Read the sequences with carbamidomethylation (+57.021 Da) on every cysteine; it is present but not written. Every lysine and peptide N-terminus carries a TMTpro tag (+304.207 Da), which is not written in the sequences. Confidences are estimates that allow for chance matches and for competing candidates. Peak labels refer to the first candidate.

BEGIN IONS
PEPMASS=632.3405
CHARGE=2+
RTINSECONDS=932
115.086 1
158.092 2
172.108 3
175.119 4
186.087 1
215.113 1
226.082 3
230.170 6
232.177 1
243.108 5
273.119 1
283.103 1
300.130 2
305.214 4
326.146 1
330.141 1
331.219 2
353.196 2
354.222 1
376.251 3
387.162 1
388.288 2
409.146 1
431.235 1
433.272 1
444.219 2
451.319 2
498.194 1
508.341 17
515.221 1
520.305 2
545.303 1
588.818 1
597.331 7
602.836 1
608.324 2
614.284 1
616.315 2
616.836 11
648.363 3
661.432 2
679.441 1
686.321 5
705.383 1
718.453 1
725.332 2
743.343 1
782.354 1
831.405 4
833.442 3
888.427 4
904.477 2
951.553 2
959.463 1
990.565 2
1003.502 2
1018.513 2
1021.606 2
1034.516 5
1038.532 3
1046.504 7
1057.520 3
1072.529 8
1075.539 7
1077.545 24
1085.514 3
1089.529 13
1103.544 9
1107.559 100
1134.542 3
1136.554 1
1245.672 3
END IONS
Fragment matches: y1 +R at 175.119; y4 +AQG at 431.235; y6 +GQ at 616.315; y8 +SQ at 831.405; y9 +G at 888.427; b1 +A at 376.251; b2 +G at 433.272; b3 +S at 520.305; b4 +Q at 648.363; b5 +G at 705.383; b6 +Q at 833.442; b7 +A at 904.477; y1-NH3 at 158.092; y2-NH3 at 215.113; b9-NH3 at 1072.529; tag ion at 305.214
Hits:
  AGSQGQAQGR: 0.90
Chemical formula: C44[13C]7H87N17[15N]2O18; Precursor error: +1.0 ppm; Intensity explained: 13%; Bonds covered: 8 of 9; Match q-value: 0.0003; Stretches of unproven order: Q8-G9

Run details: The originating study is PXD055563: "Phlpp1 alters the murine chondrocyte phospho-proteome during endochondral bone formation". Material from Mus musculus was analysed. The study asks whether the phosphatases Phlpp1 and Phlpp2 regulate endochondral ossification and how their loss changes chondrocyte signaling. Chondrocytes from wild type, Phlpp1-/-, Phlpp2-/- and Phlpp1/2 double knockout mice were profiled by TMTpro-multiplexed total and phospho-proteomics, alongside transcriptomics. Sample conditions: material: chondrocytes; extract: total protein (unenriched); fraction: 04. Protein cleavage by trypsin. Analysis was carried out on Orbitrap Fusion Lumos.